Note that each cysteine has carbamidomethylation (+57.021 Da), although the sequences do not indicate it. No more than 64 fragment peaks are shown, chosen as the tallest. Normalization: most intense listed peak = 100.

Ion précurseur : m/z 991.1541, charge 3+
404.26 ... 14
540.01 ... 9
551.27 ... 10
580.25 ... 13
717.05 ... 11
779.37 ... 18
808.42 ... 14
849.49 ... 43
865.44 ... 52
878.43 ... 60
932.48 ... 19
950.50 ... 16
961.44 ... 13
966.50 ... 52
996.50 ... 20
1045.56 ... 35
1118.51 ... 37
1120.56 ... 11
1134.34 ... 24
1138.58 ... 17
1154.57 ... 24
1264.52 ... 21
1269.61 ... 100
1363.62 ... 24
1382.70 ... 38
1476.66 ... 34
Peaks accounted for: none
Best hit: unknown
Measured neutral mass: 2970.440 Da

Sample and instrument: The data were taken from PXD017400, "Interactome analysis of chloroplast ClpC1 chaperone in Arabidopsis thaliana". Derived from Arabidopsis thaliana. Conditions of this sample: material: rosette leaf, StrepTactin affinity eluate. The proteins had been digested by trypsin. Measurements were performed with Q Exactive as the instrument.